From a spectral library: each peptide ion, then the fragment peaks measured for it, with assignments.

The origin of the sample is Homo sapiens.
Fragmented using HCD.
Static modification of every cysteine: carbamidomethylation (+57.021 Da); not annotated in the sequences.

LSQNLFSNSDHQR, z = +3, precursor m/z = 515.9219
120.075 3, 120.082 48 [immonium F], 125.108 13, 129.103 5, 147.113 4, 155.119 16
164.034 3, 173.118 3, 173.129 30 [a2], 175.120 26 [y1], 181.062 8, 183.114 7 [b2-18]
185.166 6, 198.088 7 [internal SQ-18], 199.073 3, 200.140 33 [internal NL-28], 201.124 20 [b2], 202.084 5 [internal SN]
207.115 5 [internal FS-28], 213.161 7, 215.141 3, 216.099 35 [internal SQ], 220.623 4 [y3(2+)], 225.100 13
226.084 19, 228.136 8 [internal NL], 233.167 6, 235.109 5 [internal FS], 243.111 7 [internal QN], 277.095 4
294.147 8, 295.105 4, 303.180 30 [y2], 311.174 19 [b3-18], 313.115 4, 321.158 3
330.143 15 [internal SQN], 338.183 5, 339.169 13, 340.127 14 [internal SDH], 375.204 7 [internal NLF], 405.201 7
422.192 7 [y7(2+)], 425.217 5 [b4-18], 440.238 100 [y3], 443.231 13 [b4], 495.725 16 [y8(2+)], 555.266 21 [y4]
573.272 3, 642.299 43 [y5], 705.344 4, 739.328 5, 756.338 38 [y6], 806.415 4
814.473 4, 818.431 5, 825.363 7 [y7-18], 826.365 17, 843.375 78 [y7], 938.468 4
973.420 5 [y8-17], 990.442 76 [y8], 1103.525 7 [y9], 1217.552 6
Match confidence: confident, 99%

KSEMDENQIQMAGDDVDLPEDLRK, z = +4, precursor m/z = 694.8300
129.103 10 [y1-18], 167.082 5, 184.109 5, 217.083 6 [internal SE], 226.083 9 [internal EN-18], 232.113 5 [internal QM-28]
242.151 10 [internal QI], 243.109 6 [internal NQ], 244.093 6 [internal EN], 245.077 5 [internal DE], 260.108 6 [internal QM], 288.083 9 [internal GDD]
288.204 7, 314.118 4, 345.178 5 [b3], 359.120 15 [internal DEN], 379.215 12 [y6(2+)], 416.299 32 [y3]
417.671 16 [b7(2+)], 426.184 11, 435.759 6 [y7(2+)], 458.194 5, 476.218 10 [b4], 481.700 19 [b8(2+)]
485.179 5, 490.161 6 [internal MDEN], 502.179 7, 507.220 7, 515.731 8, 531.326 8 [y4]
542.805 5 [y9(2+)], 573.220 11, 591.247 18 [b5], 600.320 5 [y10(2+)], 601.194 12, 618.219 5
629.330 8, 686.347 23 [y12(2+)], 704.256 6, 720.289 20 [b6], 721.862 32 [y13(2+)], 739.409 5 [y6-18]
757.422 100 [y6], 787.383 31 [y14(2+)], 814.305 8, 817.311 8 [b7-17], 834.324 15, 842.410 16 [y15-18(2+)]
842.901 45 [y15-17(2+)], 851.411 21 [y15(2+)], 870.507 34 [y7], 907.956 7 [y16(2+)], 927.377 5, 944.382 8 [b8-18]
945.368 16 [b8-17], 962.392 57 [b8], 985.535 33 [y8], 1058.447 5 [b9-17], 1075.476 15 [b9], 1084.604 9 [y9]
1199.631 7 [y10], 1203.535 6 [b10], 1371.676 7 [y12], 1442.721 8 [y13]
Match confidence: confident, 99%